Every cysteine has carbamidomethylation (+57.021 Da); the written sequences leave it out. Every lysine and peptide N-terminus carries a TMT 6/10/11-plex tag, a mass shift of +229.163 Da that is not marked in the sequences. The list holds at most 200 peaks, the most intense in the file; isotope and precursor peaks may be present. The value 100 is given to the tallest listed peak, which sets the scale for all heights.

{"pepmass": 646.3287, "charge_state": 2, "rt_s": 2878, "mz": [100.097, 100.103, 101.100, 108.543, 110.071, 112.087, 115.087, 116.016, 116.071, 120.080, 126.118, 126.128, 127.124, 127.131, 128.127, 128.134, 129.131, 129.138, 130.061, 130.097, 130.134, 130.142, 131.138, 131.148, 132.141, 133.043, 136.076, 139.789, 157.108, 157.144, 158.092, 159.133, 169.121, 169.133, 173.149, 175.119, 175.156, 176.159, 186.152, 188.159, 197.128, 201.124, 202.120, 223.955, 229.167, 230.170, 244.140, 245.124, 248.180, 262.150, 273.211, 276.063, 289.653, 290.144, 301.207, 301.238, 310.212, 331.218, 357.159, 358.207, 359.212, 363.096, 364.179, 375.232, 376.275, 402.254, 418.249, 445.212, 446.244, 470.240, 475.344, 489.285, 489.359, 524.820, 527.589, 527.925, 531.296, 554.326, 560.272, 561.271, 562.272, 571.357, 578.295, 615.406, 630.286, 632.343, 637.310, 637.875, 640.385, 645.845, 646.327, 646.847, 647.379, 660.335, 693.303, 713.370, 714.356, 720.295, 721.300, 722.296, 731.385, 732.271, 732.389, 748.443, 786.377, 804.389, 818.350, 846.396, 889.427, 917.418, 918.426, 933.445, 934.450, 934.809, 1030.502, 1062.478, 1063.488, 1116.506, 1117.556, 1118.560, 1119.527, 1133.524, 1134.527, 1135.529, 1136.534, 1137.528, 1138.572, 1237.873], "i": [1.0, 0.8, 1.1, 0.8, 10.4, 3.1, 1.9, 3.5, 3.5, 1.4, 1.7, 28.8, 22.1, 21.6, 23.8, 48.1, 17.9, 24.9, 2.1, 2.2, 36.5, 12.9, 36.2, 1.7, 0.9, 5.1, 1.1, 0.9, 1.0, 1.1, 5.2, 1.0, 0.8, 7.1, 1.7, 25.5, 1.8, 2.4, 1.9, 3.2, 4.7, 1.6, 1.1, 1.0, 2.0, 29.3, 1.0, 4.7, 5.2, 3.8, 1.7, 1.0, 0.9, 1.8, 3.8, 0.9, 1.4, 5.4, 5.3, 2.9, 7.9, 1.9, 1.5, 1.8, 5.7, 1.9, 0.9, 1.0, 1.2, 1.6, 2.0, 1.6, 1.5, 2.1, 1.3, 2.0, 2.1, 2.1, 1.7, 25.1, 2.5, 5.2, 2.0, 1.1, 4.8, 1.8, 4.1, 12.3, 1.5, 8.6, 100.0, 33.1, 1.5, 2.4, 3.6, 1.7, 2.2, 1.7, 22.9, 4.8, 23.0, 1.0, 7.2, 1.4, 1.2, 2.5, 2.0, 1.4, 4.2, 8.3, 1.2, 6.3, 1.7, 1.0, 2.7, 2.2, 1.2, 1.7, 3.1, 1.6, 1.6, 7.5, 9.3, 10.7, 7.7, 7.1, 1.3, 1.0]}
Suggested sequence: ESDCPVLSR - confident, 99%
Theoretical neutral mass: 1290.6441 Da
Precursor mass error: -1.0 ppm
Cleavages seen: 8 of 8
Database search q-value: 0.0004
Residues the ladder does not order: none
Fragment assignments: 112.09: immonium R-NH3, 126.12: reporter, 126.13: reporter, 127.12: reporter, 127.13: reporter, 128.13: reporter, 128.13: reporter, 129.13: reporter, 129.14: reporter, 130.13: reporter, 130.14: reporter, 131.14: reporter, 131.15: reporter, 132.14: reporter isotope, 133.04: immonium C(cam), 157.11: y1-H2O, 158.09: y1-NH3, 169.13: internal PV-CO, 175.12: y1, 197.13: internal PV, 201.12: internal LS, 230.17: whole tag, 244.14: y2-H2O, 245.12: y2-NH3, 262.15: y2, 276.06: internal DC, 310.21: internal PVL, 331.22: a1, 357.16: internal CPV, 358.21: y3-NH3, 359.21: b1, 363.10: internal SDC, 375.23: y3, 418.25: a2, 446.24: b2, 470.24: internal CPVL, 554.33: y5-NH3, 561.27: b3, 562.27: b3 isotope, 571.36: y5, 646.33: precursor 2+, 693.30: a4, 713.37: y6-H2O, 714.36: y6-NH3, 721.30: b4, 731.39: y6, 732.39: y6 isotope, 818.35: b5, 889.43: a6, 917.42: b6, 918.43: b6 isotope, 933.45: y8, 934.45: y8 isotope, 1030.50: b7

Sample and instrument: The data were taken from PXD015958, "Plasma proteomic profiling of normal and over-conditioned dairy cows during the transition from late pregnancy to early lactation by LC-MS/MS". Species: Bos taurus. Sample conditions: strain: Holstein; material: blood plasma. Peptides were produced with trypsin as the protease. Instrument used: Q Exactive Plus.